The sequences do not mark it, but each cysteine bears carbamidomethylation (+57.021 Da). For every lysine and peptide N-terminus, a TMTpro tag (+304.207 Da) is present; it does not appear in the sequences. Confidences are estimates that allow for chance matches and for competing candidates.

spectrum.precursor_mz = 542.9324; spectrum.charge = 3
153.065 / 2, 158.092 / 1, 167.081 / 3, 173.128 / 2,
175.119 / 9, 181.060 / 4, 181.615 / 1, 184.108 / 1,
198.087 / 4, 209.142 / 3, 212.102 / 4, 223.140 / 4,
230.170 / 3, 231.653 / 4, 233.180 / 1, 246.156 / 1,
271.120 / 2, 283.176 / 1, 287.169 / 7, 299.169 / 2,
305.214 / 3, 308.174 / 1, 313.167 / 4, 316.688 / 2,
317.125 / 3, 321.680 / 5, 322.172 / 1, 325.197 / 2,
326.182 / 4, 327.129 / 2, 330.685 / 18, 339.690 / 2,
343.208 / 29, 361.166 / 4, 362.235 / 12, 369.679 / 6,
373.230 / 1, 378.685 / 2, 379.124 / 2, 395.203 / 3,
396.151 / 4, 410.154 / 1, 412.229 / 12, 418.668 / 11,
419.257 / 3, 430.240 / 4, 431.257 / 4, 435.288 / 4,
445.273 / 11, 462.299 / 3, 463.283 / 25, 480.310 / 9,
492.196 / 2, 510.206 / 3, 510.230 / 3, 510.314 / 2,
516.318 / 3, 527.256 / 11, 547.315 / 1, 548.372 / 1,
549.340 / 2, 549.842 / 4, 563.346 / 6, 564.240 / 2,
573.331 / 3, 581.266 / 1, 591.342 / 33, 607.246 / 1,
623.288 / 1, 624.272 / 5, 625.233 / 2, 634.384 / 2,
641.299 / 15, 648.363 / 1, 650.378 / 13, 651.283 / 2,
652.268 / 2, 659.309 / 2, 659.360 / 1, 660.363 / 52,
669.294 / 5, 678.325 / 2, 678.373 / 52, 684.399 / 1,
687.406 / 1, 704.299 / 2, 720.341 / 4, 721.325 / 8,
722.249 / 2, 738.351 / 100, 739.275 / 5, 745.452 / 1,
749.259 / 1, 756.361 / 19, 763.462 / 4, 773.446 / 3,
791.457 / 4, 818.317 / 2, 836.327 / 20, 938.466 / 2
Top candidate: GTQSIPNDS(ph)PAR
Confidence: 99%
PTMs: phosphorylation on S9; Formula: C58[13C]7H109N18[15N]2O26P; Calculated monoisotopic mass: 1625.7735 Da; Error: +1.1 ppm; Explained intensity: 71%; Backbone bonds with an ion: 11 of 11; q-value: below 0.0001; Organism: Homo sapiens; Observed mass: 1625.775 Da; Order not fixed by the main ion series: none
Matched peaks: 158.092 (y_1-NH3), 175.119 (y_1), 184.108 (internal-PN-CO), 212.102 (internal-PN), 246.156 (y_2), 305.214 (whole tag), 325.197 (y_3-H2O), 326.182 (y_3-NH3), 327.129 (internal-PND), 343.208 (y_3), 362.235 (b_1), 369.679 (y_7-H3PO4^2), 410.154 (y_7-NH3^2), 412.229 (y_4-H3PO4), 418.668 (y_7^2), 435.288 (a_2), 445.273 (b_2-H2O), 463.283 (b_2), 492.196 (y_4-H2O), 510.206 (y_4), 527.256 (y_5-H3PO4), 563.346 (a_3), 573.331 (b_3-H2O), 591.342 (b_3), 624.272 (y_11-H2O^2), 625.233 (y_5), 641.299 (y_6-H3PO4), 650.378 (a_4), 660.363 (b_4-H2O), 678.373 (b_4), 722.249 (y_6-NH3), 738.351 (y_7-H3PO4), 739.275 (y_6), 763.462 (a_5), 773.446 (b_5-H2O), 791.457 (b_5), 818.317 (y_7-H2O), 836.327 (y_7), 938.466 (y_9-H3PO4)

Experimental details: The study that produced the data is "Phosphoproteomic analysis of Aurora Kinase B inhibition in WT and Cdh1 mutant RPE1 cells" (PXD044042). Sample: Homo sapiens. Experimental condition: strain: RPE1; material: cells; tmt mix: wild type and Cdh1 mutant, barasertib and untreated. Proteins were cut into peptides with trypsin. Acquisition details: instrument Orbitrap Eclipse, fragmentation HCD.